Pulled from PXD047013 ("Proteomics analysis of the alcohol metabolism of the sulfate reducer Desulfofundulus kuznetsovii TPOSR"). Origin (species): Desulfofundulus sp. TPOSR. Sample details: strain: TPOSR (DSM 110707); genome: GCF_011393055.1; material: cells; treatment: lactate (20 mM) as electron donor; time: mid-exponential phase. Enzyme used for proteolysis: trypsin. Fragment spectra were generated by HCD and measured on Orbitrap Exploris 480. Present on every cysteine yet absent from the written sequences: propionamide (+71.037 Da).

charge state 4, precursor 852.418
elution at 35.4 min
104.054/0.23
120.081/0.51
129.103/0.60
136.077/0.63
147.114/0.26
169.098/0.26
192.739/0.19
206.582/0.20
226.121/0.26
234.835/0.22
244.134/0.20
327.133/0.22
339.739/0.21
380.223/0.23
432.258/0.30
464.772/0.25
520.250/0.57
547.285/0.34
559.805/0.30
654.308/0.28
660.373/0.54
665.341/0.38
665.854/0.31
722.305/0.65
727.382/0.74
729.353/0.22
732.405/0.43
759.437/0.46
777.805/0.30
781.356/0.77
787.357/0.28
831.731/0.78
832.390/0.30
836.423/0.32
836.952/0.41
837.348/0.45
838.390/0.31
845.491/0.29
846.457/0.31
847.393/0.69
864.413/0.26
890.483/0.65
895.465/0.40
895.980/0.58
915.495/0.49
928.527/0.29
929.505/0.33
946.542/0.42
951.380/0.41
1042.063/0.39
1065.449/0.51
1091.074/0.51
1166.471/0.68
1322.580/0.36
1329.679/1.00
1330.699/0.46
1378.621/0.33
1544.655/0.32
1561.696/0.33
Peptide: YGNKVAVITIGPAGEMLMPAAGVTNNDSDGNSSR (90%)
Chemical formula: C142H232N42O51S2; Share of listed intensity explained: 35%; Backbone bonds with an ion: 10 of 33; Precursor neutral mass: 3405.643 Da
Interpreted peaks: [(520.250, "y5"), (722.305, "y7"), (837.348, "y8"), (951.380, "y9"), (1166.471, "y11"), (1322.580, "y13"), (1561.696, "y16"), (781.356, "y16++"), (732.405, "b7"), (845.491, "b8"), (946.542, "b9"), (1544.655, "y16-NH3"), (928.527, "b9-H2O"), (929.505, "b9-NH3"), (464.772, "b9-H2O++"), (727.382, "b15-NH3++"), (226.121, "internal GPA"), (104.054, "imm(M)"), (136.077, "imm(Y)")]